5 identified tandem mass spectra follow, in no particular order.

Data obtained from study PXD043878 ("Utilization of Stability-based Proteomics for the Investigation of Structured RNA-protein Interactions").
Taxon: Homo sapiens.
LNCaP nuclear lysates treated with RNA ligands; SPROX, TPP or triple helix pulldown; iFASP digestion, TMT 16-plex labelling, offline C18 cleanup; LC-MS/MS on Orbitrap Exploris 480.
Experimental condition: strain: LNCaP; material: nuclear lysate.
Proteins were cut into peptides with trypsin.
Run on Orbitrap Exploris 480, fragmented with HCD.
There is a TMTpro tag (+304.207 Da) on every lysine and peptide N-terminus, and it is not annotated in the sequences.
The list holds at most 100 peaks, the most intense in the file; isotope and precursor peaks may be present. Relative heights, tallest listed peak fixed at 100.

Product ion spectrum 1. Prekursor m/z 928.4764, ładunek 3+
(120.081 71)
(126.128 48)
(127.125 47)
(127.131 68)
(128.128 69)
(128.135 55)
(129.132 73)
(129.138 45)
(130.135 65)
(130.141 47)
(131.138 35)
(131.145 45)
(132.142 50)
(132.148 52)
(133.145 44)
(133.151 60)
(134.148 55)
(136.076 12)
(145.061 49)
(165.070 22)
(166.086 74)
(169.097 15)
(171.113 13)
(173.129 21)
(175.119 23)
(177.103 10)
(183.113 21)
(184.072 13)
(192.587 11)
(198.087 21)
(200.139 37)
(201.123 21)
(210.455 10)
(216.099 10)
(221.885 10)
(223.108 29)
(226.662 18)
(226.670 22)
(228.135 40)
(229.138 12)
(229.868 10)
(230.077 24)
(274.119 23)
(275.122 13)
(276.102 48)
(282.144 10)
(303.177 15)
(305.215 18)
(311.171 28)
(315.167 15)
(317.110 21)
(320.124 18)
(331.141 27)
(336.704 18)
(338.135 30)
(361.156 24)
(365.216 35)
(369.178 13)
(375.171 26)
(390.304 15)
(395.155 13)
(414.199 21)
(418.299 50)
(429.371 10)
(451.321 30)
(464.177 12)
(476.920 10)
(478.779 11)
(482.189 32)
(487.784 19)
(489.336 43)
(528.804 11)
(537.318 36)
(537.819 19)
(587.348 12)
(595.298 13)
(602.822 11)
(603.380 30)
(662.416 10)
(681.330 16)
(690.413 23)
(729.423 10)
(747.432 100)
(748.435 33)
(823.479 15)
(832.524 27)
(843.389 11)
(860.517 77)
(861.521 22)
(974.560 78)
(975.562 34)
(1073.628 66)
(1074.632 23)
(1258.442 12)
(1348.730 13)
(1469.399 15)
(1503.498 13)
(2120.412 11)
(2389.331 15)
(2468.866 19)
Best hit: LANSGINVM(+15.99)QVADLQSINISGN(+0.98)GF
Est. probability: 98%
Monoisotopic mass: 2782.4132 Da
Cleavages seen: 14 of 23
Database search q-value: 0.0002
Neutral mass: 2782.407 Da
Identified fragments: 120.081 [immonium F], 126.128 [reporter], 127.125 [reporter], 127.131 [reporter], 128.128 [reporter], 128.135 [reporter], 129.132 [reporter], 129.138 [reporter], 130.135 [reporter], 130.141 [reporter], 131.138 [reporter], 131.145 [reporter], 132.142 [reporter], 132.148 [reporter], 133.145 [reporter], 133.151 [reporter], 134.148 [reporter], 145.061 [internal-SG], 166.086 [y1], 171.113 [internal-GI], 173.129 [internal-SI-CO], 183.113 [internal-SI-H2O], 198.087 [internal-QS-H2O], 200.139 [internal-IN-CO], 201.123 [internal-SI], 216.099 [internal-QS], 223.108 [y2], 228.135 [internal-IN], 229.138 [internal-IN isotope], 230.077 [internal-GN(+0.98)G], 276.102 [internal-M(+15.99)Q], 305.215 [whole tag], 315.167 [internal-SIN], 317.110 [internal-SGN(+0.98)G], 320.124 [y3-H2O], 338.135 [y3], 361.156 [internal-NVM(+15.99)], 375.171 [internal-VM(+15.99)Q], 390.304 [a1], 395.155 [y4], 414.199 [internal-QVAD], 418.299 [b1], 464.177 [y5-H2O], 482.189 [y5], 489.336 [b2], 603.380 [b3], 662.416 [a4], 690.413 [b4], 729.423 [b5-H2O], 747.432 [b5], 748.435 [b5 isotope], 832.524 [a6], 860.517 [b6], 861.521 [b6 isotope], 974.560 [b7], 975.562 [b7 isotope], 1073.628 [b8], 1074.632 [b8 isotope], 1348.730 [b10]

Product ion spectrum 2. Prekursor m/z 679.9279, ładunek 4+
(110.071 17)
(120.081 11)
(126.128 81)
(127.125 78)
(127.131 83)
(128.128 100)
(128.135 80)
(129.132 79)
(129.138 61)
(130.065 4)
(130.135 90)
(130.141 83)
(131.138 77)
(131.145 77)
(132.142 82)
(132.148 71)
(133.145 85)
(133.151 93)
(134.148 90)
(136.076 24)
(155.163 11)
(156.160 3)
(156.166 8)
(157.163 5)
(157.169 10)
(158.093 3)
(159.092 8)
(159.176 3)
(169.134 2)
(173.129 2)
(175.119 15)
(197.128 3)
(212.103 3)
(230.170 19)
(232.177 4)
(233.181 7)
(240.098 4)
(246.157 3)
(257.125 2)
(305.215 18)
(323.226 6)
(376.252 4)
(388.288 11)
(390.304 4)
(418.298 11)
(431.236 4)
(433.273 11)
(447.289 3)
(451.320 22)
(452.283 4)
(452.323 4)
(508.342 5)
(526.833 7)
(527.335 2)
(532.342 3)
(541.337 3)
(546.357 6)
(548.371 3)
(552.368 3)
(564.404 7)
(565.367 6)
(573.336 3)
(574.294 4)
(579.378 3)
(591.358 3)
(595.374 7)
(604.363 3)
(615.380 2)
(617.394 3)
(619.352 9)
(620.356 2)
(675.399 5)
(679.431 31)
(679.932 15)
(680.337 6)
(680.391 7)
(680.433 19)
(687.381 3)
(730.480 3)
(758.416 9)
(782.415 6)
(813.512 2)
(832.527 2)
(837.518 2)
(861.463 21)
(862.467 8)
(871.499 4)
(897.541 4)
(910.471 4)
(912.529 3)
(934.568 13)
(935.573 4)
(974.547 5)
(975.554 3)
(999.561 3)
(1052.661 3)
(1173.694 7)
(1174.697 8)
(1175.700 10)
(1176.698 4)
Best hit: ISKDPSKIPSWLK selected as M+1
Est. probability: 99%
Monoisotopic mass: 2714.6841 Da
Cleavages seen: 6 of 12
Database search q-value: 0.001
Neutral mass: 2715.682 Da (M+1 peak)
Identified fragments: 126.128 [reporter], 127.125 [reporter], 127.131 [reporter], 128.128 [reporter], 128.135 [reporter], 129.132 [reporter], 129.138 [reporter], 130.135 [reporter], 130.141 [reporter], 131.138 [reporter], 131.145 [reporter], 132.142 [reporter], 132.148 [reporter], 133.145 [reporter], 133.151 [reporter], 134.148 [reporter], 159.092 [immonium W], 305.215 [whole tag], 390.304 [a1], 418.298 [b1], 451.320 [y1], 452.323 [y1 isotope], 526.833 [b4²⁺], 527.335 [b4²⁺ isotope], 564.404 [y2], 832.527 [y9²⁺], 837.518 [y4], 934.568 [y5], 935.573 [y5 isotope], 1052.661 [b4]

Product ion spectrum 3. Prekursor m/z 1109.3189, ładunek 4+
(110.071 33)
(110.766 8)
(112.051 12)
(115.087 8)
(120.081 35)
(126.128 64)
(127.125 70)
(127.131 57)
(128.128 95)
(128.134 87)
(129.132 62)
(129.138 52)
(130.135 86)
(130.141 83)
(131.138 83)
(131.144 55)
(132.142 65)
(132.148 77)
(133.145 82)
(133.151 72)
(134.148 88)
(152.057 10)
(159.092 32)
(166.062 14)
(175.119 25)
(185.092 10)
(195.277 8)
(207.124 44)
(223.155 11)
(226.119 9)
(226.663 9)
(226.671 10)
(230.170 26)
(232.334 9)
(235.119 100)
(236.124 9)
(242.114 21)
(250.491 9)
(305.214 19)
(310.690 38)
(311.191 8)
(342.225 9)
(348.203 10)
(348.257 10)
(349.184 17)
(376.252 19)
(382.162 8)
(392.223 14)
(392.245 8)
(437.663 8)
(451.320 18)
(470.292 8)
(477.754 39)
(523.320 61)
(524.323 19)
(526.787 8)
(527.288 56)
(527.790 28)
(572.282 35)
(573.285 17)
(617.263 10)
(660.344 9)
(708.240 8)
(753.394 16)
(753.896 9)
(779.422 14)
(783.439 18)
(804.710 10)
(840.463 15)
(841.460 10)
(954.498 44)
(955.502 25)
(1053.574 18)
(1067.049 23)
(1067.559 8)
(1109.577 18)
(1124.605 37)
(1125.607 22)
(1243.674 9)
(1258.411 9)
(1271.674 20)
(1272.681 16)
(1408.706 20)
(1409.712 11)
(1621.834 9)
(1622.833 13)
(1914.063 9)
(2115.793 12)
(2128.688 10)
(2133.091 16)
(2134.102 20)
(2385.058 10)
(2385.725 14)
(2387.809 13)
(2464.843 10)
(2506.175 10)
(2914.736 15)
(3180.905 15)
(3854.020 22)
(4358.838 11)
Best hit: AFPYGNVAFPHLPGSAPSWPSLVDTSKQWDYYAR selected as M+1
Est. probability: 90%
Monoisotopic mass: 4432.2566 Da
Cleavages seen: 13 of 33
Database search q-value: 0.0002
Neutral mass: 4433.246 Da (M+1 peak)
Identified fragments: 110.071 [immonium H], 120.081 [immonium F], 126.128 [reporter], 127.125 [reporter], 127.131 [reporter], 128.128 [reporter], 128.134 [reporter], 129.132 [reporter], 129.138 [reporter], 130.135 [reporter], 130.141 [reporter], 131.138 [reporter], 131.144 [reporter], 132.142 [reporter], 132.148 [reporter], 133.145 [reporter], 133.151 [reporter], 134.148 [reporter], 159.092 [immonium W], 175.119 [y1], 242.114 [internal-PGS], 305.214 [whole tag], 348.203 [internal-PHL], 348.257 [a1], 376.252 [b1], 523.320 [b2], 524.323 [b2 isotope], 572.282 [y4], 573.285 [y4 isotope], 753.394 [b11²⁺], 753.896 [b11²⁺ isotope], 783.439 [b4], 840.463 [b5], 841.460 [b5 isotope], 954.498 [b6], 955.502 [b6 isotope], 1053.574 [b7], 1067.049 [y15²⁺], 1067.559 [y15²⁺ isotope], 1124.605 [b8], 1125.607 [b8 isotope], 1243.674 [a9], 1271.674 [b9], 1272.681 [b9 isotope], 1621.834 [y10], 1622.833 [y10 isotope], 2133.091 [y15], 2134.102 [y15 isotope]

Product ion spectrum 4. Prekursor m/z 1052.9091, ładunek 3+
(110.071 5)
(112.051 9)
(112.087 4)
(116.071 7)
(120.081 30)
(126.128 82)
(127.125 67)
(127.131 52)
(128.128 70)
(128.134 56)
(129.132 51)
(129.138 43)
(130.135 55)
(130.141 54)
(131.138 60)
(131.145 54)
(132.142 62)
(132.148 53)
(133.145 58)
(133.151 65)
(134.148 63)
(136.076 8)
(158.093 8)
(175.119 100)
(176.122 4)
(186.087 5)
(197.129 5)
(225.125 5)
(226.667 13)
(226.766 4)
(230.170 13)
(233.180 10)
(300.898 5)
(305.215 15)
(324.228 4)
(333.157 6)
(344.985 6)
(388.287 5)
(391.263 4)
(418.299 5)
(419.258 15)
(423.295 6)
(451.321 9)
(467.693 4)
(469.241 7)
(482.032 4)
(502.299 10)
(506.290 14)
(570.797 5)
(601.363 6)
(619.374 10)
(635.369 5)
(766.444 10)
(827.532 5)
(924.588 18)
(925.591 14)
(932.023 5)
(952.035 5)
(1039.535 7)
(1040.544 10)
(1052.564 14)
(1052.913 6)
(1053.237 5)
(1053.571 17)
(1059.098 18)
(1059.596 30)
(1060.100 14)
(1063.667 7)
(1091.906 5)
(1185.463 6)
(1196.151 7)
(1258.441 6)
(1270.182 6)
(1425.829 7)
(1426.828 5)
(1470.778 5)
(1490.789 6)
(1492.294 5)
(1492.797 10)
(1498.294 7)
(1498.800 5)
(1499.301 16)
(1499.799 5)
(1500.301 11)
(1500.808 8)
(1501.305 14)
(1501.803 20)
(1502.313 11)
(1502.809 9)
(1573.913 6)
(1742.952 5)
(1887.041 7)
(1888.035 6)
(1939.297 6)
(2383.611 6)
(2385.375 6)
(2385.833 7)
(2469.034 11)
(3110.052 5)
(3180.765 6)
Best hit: NSLFTGDTLGAGQFSFQRPLLVLVDR selected as M+1
Est. probability: 90%
Monoisotopic mass: 3154.7100 Da
Cleavages seen: 11 of 25
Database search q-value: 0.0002
Neutral mass: 3155.705 Da (M+1 peak)
Identified fragments: 112.087 [immonium R-NH3], 120.081 [immonium F], 126.128 [reporter], 127.125 [reporter], 127.131 [reporter], 128.128 [reporter], 128.134 [reporter], 129.132 [reporter], 129.138 [reporter], 130.135 [reporter], 130.141 [reporter], 131.138 [reporter], 131.145 [reporter], 132.142 [reporter], 132.148 [reporter], 133.145 [reporter], 133.151 [reporter], 134.148 [reporter], 158.093 [y1-NH3], 175.119 [y1], 176.122 [y1 isotope], 186.087 [internal-GQ], 305.215 [whole tag], 324.228 [internal-PLL], 333.157 [internal-GQF], 391.263 [a1], 419.258 [b1], 423.295 [internal-PLLV], 502.299 [y4], 506.290 [b2], 601.363 [y5], 619.374 [b3], 766.444 [b4], 827.532 [y7], 924.588 [y8], 925.591 [y8 isotope], 952.035 [y17²⁺], 1039.535 [b7], 1040.544 [b7 isotope], 1059.098 [y19²⁺], 1059.596 [y19²⁺ isotope], 1060.100 [y19²⁺ 2nd isotope], 1063.667 [y9-NH3], 1425.829 [y12-NH3], 1426.828 [y12-NH3 isotope]

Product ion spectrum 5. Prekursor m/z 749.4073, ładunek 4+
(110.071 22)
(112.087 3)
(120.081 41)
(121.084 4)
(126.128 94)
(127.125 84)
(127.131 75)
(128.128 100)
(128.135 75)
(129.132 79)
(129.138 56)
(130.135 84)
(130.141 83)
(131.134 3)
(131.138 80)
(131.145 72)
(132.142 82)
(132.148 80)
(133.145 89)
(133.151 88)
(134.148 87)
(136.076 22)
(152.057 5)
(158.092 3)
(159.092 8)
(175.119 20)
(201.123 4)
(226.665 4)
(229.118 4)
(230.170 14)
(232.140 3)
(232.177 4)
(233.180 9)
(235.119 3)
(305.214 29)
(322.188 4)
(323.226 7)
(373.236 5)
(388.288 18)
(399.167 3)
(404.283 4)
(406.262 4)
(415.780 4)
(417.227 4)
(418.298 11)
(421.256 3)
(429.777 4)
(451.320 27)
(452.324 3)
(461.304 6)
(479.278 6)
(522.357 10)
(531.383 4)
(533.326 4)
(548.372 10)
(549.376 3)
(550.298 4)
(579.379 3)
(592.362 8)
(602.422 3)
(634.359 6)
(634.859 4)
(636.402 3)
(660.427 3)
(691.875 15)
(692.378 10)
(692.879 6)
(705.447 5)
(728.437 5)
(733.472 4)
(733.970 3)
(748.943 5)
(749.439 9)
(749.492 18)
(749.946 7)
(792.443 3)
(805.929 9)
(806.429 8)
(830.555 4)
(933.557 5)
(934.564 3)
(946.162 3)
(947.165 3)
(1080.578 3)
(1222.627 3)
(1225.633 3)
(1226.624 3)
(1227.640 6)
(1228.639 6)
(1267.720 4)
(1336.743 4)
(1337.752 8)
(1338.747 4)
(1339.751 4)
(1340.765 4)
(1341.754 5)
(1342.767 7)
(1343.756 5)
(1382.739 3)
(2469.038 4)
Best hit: RGIGGIFFDDLDSPSKEEVFR selected as M+2
Est. probability: 99%
Monoisotopic mass: 2991.5951 Da
Cleavages seen: 9 of 20
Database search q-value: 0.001
Neutral mass: 2993.600 Da (M+2 peak)
Identified fragments: 112.087 [immonium R-NH3], 120.081 [immonium F], 121.084 [immonium F isotope], 126.128 [reporter], 127.125 [reporter], 127.131 [reporter], 128.128 [reporter], 128.135 [reporter], 129.132 [reporter], 129.138 [reporter], 130.135 [reporter], 130.141 [reporter], 131.134 [reporter], 131.138 [reporter], 131.145 [reporter], 132.142 [reporter], 132.148 [reporter], 133.145 [reporter], 133.151 [reporter], 134.148 [reporter], 158.092 [y1-NH3], 175.119 [y1], 305.214 [whole tag], 322.188 [y2], 373.236 [b5²⁺], 421.256 [y3], 429.777 [b6²⁺], 550.298 [y4], 634.359 [b9²⁺], 634.859 [b9²⁺ isotope], 691.875 [b10²⁺], 692.378 [b10²⁺ isotope], 692.879 [b10²⁺ 2nd isotope], 728.437 [b5-NH3], 805.929 [b12²⁺], 806.429 [b12²⁺ isotope], 1267.720 [b9], 1382.739 [b10]